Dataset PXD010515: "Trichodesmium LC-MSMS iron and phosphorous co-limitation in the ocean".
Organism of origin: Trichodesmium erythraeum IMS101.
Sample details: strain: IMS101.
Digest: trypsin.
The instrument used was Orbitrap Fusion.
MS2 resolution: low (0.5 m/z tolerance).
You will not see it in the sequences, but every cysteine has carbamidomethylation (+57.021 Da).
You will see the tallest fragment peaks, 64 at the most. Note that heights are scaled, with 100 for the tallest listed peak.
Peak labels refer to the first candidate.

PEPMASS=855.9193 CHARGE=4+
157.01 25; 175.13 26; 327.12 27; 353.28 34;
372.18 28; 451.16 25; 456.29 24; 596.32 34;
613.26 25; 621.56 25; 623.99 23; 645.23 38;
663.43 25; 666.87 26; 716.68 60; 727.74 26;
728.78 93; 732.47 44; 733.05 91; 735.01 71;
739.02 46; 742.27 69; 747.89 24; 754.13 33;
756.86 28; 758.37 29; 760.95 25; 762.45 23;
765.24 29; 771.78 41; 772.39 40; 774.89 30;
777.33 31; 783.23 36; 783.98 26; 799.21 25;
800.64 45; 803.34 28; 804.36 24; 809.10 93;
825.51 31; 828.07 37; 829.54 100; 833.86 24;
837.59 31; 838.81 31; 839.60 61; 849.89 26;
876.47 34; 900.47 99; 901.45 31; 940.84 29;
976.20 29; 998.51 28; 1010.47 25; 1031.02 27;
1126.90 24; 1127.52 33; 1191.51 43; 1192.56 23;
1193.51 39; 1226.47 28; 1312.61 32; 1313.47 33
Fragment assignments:
175.13 → y1
645.23 → y5
732.47 → y6
803.34 → y7
900.47 → y8
1312.61 → y12
372.18 → b3
666.87 → b12(2+)
760.95 → b14(2+)
998.51 → b18(2+)
833.86 → b15-17(2+) or b15-18(2+)
901.45 → y8+i
Peptide candidates: {"EKNLPHQVISEGMGYSQPLPNSNPASDINQR": "90%"}
Modified residues: none; Formula: C145H230N44O50S; Intensity explained: 18%; Bond coverage: 10 of 30; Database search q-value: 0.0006; Organism: Trichodesmium erythraeum